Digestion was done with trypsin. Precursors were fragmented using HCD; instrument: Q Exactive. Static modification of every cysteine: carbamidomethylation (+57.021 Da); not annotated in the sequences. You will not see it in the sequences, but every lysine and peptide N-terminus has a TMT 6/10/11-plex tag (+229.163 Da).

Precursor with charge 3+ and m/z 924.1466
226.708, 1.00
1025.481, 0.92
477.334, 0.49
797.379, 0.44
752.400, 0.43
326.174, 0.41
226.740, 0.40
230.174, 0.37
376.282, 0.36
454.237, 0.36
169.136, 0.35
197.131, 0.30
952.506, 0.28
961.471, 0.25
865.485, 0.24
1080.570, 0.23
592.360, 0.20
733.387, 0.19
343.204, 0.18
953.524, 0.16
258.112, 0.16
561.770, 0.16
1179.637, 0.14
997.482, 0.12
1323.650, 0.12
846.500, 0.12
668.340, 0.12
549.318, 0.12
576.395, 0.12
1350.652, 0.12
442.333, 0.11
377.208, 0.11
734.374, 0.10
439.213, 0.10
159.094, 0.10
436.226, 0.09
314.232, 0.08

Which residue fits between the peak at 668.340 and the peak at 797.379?
The difference is 129.039, which corresponds to glutamate (E), residue mass 129.043.

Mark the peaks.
{"169.136": "int PV-CO", "197.131": "int PV", "230.174": "whole tag", "258.112": "int QE", "326.174": "int PVE", "376.282": "y1", "377.208": "b1", "454.237": "int PVEQ", "477.334": "y2", "592.360": "y3", "668.340": "b3", "733.387": "b4-CH4SO", "734.374": "y4-H2O", "752.400": "y4", "797.379": "b4", "865.485": "y5", "952.506": "y6", "953.524": "y6 isotope", "961.471": "b6-CH4SO", "997.482": "a6", "1025.481": "b6", "1080.570": "y7", "1179.637": "y8", "1350.652": "b9"}

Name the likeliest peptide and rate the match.
M(ox)YQEPMPVEQLVQSLCDTK, 99%

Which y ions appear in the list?
y1, y2, y3, y4, y5, y6, y7 and y8.